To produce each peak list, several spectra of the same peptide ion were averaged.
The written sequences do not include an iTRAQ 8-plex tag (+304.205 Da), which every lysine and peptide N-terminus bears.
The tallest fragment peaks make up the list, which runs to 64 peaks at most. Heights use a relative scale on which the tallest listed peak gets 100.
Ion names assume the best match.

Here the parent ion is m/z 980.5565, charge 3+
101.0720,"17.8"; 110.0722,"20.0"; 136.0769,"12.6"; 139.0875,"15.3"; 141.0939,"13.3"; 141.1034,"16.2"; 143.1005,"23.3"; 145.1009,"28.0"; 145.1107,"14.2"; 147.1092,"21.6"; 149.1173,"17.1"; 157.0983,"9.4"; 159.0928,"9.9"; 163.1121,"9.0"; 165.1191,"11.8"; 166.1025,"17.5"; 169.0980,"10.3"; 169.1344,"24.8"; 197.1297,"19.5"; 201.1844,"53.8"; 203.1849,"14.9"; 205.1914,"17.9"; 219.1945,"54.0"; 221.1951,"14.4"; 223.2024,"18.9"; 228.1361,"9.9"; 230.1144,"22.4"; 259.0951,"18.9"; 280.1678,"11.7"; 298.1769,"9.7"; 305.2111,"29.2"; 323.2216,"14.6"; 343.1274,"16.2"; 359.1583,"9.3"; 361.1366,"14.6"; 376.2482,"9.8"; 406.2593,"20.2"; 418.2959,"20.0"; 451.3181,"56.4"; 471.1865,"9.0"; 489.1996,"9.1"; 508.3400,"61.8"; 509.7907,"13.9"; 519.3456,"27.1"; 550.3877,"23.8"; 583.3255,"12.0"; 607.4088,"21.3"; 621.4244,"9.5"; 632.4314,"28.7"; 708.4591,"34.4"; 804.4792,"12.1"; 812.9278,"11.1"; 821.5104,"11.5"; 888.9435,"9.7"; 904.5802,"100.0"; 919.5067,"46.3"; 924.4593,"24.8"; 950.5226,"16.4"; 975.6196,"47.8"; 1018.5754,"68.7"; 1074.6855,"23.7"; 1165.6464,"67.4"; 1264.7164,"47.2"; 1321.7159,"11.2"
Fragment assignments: y1 = 451.32, y2 = 508.34, y3 = 607.41, y4 = 708.46, y6 = 904.58, y7 = 975.62, y8 = 1074.69, b1 = 406.26, b2 = 519.35, b3 = 632.43, b5 = 804.48, b6 = 919.51, b7 = 1018.58, b8 = 1165.65, b9 = 1264.72, internal-AP-CO = 141.10, internal-VG = 157.10, internal-AP = 169.10, internal-PV-CO = 169.13, internal-PV = 197.13, internal-TQ = 230.11, internal-PVT-H2O = 280.17, internal-PVT = 298.18, internal-VGSD = 359.16, internal-GSDT = 361.14, imm Q = 101.07, cleaved tag = 305.21
Rank 1: TIIGDDVFVGSDTQLVAPVTVGK - 99%
Molecular formula: C118[13C]14H219N31[15N]2O41
Calculated monoisotopic mass: 2938.6477 Da
Share of listed intensity explained: 57%
Taxon: Escherichia coli

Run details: The analysed material came from Escherichia coli. The spectra were recorded with HCD fragmentation.